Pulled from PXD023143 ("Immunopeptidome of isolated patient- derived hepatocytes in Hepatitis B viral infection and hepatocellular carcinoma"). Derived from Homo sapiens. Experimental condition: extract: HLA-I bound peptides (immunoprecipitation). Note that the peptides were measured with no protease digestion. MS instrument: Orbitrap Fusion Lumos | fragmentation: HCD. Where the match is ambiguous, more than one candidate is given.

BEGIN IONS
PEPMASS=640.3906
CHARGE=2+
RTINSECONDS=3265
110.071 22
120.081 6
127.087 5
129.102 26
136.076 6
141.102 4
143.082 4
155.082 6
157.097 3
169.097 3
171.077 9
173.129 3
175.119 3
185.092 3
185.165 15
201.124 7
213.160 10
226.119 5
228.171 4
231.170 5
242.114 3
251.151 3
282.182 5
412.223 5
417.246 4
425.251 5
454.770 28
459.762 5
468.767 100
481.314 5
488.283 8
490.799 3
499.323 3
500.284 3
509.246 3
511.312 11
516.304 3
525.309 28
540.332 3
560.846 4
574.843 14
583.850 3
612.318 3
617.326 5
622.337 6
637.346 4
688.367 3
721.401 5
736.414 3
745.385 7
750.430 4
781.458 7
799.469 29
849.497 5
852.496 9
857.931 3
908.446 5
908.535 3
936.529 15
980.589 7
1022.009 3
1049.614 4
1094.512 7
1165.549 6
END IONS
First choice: LSVKAQTAHIVL 0.99
Mods: none
Bonds covered: 9 of 11
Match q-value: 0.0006
Protein match: Carbamoyl-phosphate synthase [ammonia], mitochondrial (CPS1, P31327)
Neutral mass: 1278.767 Da
Residues the ladder does not order: Q6-A8
Marked peaks:
* 231.170 = y2 +VL
* 481.314 = y4 +HI
* 781.458 = y7 +QTA
* 852.496 = y8 +A
* 980.589 = y9 +K
* 490.799 = y9++
* 540.332 = y10++ +V
* 583.850 = y11++ +S
* 201.124 = b2 +LS
* 499.323 = b5 +VKA
* 799.469 = b8 +QTA
* 936.529 = b9 +H
* 468.767 = b9++
* 1049.614 = b10 +I
* 525.309 = b10++
* 574.843 = b11++ +V
* 213.160 = y2-H2O
* 282.182 = b3-H2O
* 459.762 = b9-H2O++
* 516.304 = b10-H2O++
* 173.129 = a2
* 908.535 = a9
* 228.171 = internal-VK
* 251.151 = internal-HI
* 110.071 = Imm-H